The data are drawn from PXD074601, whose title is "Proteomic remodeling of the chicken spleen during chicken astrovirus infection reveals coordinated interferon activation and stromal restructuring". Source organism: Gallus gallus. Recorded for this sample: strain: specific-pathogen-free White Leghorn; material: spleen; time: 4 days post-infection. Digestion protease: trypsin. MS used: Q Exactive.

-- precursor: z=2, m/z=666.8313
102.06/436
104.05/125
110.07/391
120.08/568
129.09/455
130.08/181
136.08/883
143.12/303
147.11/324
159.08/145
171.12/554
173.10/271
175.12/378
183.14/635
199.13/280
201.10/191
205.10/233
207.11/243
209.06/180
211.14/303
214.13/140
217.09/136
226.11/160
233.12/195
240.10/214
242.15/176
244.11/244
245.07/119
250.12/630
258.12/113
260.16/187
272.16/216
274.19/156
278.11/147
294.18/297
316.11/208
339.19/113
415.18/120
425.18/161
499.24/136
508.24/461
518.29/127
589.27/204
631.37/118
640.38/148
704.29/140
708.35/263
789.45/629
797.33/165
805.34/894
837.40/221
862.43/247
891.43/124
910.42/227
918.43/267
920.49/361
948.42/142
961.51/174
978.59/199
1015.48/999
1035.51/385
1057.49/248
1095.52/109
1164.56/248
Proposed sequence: FGIPITDENGNR, probability 0.99
PTMs: none
Molecular formula: C57H89N17O20
Monoisotopic mass: 1331.6470 Da
Precursor mass error: +0.8 ppm
Intensity explained: 26%
Bonds covered: 7 of 11
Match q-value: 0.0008
From protein: Sidoreflexin (SFXN1, A0A8V0YEH8)
Species: Gallus gallus
Neutral mass: 1331.648 Da
Order not shown by the fragments: F1-G2, E8-N11
Peak labels:
102.06/436 "Imm-E"
104.05/125 "unknown"
110.07/391 "unknown"
120.08/568 "Imm-F"
129.09/455 "unknown"
130.08/181 "unknown"
136.08/883 "unknown"
143.12/303 "unknown"
147.11/324 "unknown"
159.08/145 "unknown"
171.12/554 "unknown"
173.10/271 "unknown"
175.12/378 "y1"
183.14/635 "unknown"
199.13/280 "unknown"
201.10/191 "unknown"
205.10/233 "b2"
207.11/243 "unknown"
209.06/180 "unknown"
211.14/303 "unknown"
214.13/140 "unknown"
217.09/136 "unknown"
226.11/160 "unknown"
233.12/195 "unknown"
240.10/214 "unknown"
242.15/176 "unknown"
244.11/244 "unknown"
245.07/119 "unknown"
250.12/630 "unknown"
258.12/113 "unknown"
260.16/187 "unknown"
272.16/216 "unknown"
274.19/156 "unknown"
278.11/147 "unknown"
294.18/297 "unknown"
316.11/208 "unknown"
339.19/113 "unknown"
415.18/120 "unknown"
425.18/161 "unknown"
499.24/136 "y9-18(2+)"
508.24/461 "y9(2+)"
518.29/127 "unknown"
589.27/204 "y5"
631.37/118 "unknown"
640.38/148 "unknown"
704.29/140 "y6"
708.35/263 "unknown"
789.45/629 "unknown"
797.33/165 "unknown"
805.34/894 "y7"
837.40/221 "unknown"
862.43/247 "unknown"
891.43/124 "unknown"
910.42/227 "unknown"
918.43/267 "y8"
920.49/361 "unknown"
948.42/142 "unknown"
961.51/174 "unknown"
978.59/199 "unknown"
1015.48/999 "y9"
1035.51/385 "unknown"
1057.49/248 "unknown"
1095.52/109 "unknown"
1164.56/248 "unknown"